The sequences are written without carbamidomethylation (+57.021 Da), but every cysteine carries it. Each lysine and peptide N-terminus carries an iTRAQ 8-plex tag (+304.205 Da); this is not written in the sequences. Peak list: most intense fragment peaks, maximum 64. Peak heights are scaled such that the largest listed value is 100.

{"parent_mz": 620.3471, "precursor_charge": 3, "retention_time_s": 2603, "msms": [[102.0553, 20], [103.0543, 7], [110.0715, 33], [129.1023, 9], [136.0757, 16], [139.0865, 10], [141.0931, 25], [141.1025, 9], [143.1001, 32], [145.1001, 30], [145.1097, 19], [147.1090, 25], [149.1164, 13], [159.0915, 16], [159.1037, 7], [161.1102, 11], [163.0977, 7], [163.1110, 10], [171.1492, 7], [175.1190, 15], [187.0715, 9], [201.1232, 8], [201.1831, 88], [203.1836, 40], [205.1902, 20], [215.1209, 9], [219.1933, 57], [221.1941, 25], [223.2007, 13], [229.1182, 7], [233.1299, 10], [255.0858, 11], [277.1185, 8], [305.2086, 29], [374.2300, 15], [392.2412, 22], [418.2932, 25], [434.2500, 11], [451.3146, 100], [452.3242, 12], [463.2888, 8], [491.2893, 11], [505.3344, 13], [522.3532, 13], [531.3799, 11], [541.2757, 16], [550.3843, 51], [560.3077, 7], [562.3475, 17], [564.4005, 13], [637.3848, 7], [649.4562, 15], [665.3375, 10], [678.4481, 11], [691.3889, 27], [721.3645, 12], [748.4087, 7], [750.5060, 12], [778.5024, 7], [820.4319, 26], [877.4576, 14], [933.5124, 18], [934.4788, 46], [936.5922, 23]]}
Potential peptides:
- SLGEENFEVVK (prob. 99%)
Chemical formula: C69[13C]14H135N19[15N]2O26
Error: -5.5 ppm
Explained intensity: 31%
Bond coverage: 10 of 10
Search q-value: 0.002
Source protein: Matrilin-2 (MATN2, O00339)
Measured neutral mass: 1858.019 Da
Peaks accounted for: 451.3146: y1+; 550.3843: y2+; 649.4562: y3+; 778.5024: y4+; 463.2888: y5++; 392.2412: b1+; 505.3344: b2+; 562.3475: b3+; 691.3889: b4+; 820.4319: b5+; 934.4788: b6+; 102.0553: Imm-E; 305.2086: tag ion

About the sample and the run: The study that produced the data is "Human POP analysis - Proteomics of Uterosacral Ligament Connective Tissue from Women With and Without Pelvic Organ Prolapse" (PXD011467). The sample derives from Homo sapiens. Sample conditions: material: uterosacral ligament connective tissue. The protease here was trypsin. Instrument for these spectra: Q Exactive.